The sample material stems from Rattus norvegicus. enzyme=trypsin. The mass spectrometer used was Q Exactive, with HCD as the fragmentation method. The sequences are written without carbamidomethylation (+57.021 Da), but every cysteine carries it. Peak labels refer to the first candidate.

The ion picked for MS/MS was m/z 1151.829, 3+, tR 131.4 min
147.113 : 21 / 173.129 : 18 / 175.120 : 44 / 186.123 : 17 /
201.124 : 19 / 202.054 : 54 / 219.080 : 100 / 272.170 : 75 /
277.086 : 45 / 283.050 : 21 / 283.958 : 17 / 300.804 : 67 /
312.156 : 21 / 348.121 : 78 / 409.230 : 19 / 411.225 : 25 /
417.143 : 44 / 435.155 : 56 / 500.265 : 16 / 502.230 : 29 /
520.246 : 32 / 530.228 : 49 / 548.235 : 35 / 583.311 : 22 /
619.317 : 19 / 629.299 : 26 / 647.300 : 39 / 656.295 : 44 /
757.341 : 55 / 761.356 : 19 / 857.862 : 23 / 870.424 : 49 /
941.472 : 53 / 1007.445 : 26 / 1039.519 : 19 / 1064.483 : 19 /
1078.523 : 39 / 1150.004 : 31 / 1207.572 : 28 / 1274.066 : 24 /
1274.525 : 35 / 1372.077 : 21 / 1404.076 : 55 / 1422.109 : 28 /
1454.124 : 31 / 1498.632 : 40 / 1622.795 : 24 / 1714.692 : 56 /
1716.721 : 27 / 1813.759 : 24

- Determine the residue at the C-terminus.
  Residue: arginine (R).

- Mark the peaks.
  int. SL-CO = 173.129 | y1 = 175.120 | int. SL = 201.124 | b2 = 219.080 | y2 = 272.170 | int. M(ox)E = 277.086 | b3 = 348.121 | y3 = 409.230 | b4-H2O = 417.143 | b4 = 435.155 | a5 = 520.246 | b5-H2O = 530.228 | b5 = 548.235 | b6-CH4SO = 583.311 | b6-H2O = 629.299 | b6 = 647.300 | y5 = 656.295 | y6 = 757.341 | b7 = 761.356 | y14 2+ = 857.862 | y7 = 870.424 | y8 = 941.472 | y17 2+ = 1007.445 | y9 = 1078.523 | y20 2+ = 1150.004 | y10 = 1207.572 | y24 2+ = 1404.076 | y12 = 1498.632 | y14 = 1714.692 | y15 = 1813.759

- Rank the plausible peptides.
  AM(ox)ESLVNM(ox)CSGDLSLVTDCMEHALTSCHPR (0.99)

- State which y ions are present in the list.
  y1, y2, y3, y5, y6, y7, y8, y9, y10, y12, y14, y15, y17, y20 and y24.

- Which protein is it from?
  Retinol dehydrogenase 7 (Rdh7, P55006), residues 249 to 278.

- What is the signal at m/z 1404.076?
  Ion y24 2+ is the peak at m/z 1404.076: the last 24 residues (NMCSGDLSLVTDCMEHALTSCHPR), charge 2+.